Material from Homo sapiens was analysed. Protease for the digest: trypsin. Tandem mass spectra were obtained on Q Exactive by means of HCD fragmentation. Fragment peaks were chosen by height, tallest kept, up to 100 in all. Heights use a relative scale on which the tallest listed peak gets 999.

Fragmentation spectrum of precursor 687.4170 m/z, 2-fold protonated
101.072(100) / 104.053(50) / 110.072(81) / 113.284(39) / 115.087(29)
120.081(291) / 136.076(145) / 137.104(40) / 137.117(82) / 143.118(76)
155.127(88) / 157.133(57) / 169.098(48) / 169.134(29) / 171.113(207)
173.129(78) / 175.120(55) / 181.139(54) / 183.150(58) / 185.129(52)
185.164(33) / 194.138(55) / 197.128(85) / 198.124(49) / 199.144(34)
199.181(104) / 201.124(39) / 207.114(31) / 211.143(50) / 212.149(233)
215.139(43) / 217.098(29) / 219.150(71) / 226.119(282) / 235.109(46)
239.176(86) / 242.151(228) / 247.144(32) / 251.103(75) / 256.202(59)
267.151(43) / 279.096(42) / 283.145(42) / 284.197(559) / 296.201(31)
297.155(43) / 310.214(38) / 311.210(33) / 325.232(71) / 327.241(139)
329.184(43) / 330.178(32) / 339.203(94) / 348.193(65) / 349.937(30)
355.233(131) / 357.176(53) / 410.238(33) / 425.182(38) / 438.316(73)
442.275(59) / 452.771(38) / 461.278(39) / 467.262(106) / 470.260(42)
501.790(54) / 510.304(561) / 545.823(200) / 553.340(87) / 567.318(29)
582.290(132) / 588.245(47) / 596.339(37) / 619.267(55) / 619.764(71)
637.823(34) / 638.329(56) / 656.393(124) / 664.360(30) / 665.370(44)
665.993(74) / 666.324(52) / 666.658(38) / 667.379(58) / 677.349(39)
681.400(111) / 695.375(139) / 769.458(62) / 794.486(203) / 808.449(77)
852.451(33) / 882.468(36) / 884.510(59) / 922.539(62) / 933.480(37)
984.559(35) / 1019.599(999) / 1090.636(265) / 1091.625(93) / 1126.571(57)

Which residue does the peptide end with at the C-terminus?
K = lysine.

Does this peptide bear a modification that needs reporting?
Yes - a heavy SILAC label on K13.

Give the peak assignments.
  1019.599 y9
  510.304 y9²⁺
  284.197 b3
  226.119 internal PQ
  1090.636 y10
  212.149 y2
  242.151 internal QI
  171.113 b2
  794.486 y7
  545.823 y10²⁺
  327.241 a4
  695.375 internal PQIQDL
  582.290 internal PQIQD
  355.233 b4
  681.400 y6
  467.262 internal PQIQ
  101.072 immonium Q
  339.203 internal PQI
  155.127 y1
  553.340 y5
  137.117 y1-H2O
  143.118 a2
  438.316 y4
  325.232 y3
  922.539 y8
  256.202 a3
  157.133 internal IA-CO
  194.138 y2-H2O
  501.790 y9-NH3²⁺
  357.176 internal IQD
  185.129 internal IA
  198.124 internal PQ-CO
  169.098 internal AP
  297.155 internal APQ
  470.260 internal IQDL
  452.771 y8-H2O²⁺
  410.238 internal IAPQ

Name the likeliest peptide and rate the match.
#1 LGIAPQIQDLLGK(+8), 99%

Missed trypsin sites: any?
Count: 0.

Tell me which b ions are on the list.
b2, b3 and b4.

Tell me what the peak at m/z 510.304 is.
The peak at m/z 510.304 belongs to y9²⁺, i.e. the last 9 residues (PQIQDLLGK), charge 2+.

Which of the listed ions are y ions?
y1, y2, y3, y4, y5, y6, y7, y8, y9 and y10.